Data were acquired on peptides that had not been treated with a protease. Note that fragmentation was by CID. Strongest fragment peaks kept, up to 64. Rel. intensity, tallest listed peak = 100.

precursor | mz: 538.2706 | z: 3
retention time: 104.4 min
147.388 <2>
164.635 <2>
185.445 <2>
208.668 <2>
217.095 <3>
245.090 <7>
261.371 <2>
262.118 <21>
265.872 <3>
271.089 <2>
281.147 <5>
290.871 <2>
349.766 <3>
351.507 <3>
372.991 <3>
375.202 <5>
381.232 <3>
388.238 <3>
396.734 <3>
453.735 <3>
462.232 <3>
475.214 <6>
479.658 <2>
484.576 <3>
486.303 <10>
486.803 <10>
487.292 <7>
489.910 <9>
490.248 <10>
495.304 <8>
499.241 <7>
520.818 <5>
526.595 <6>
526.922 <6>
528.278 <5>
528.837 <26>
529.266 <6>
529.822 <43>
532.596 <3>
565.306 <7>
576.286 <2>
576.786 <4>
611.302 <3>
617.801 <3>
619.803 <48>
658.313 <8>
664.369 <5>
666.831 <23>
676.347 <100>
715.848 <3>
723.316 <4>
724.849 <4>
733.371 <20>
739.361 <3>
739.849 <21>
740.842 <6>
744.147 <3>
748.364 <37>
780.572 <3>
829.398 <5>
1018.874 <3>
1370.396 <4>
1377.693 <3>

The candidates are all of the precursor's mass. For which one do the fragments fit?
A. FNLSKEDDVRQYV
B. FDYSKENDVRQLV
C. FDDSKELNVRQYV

Candidate A: FNLSKEDDVRQYV.

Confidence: 0.99
Fragment annotation: 245.090: b2-NH3 | 262.118: b2 | 281.147: y2 | 375.202: b3 | 462.232: b4 | 475.214: b8^2+ | 532.596: parent-NH3^3+ | 565.306: y4 | 576.286: y9^2+ | 611.302: y10-NH3^2+ | 619.803: y10^2+ | 658.313: b11-NH3^2+ | 664.369: y5 | 666.831: b11^2+ | 676.347: y11^2+ | 724.849: y12-NH3^2+ | 733.371: y12^2+ | 739.361: b12-H2O^2+ | 739.849: b12-NH3^2+ | 748.364: b12^2+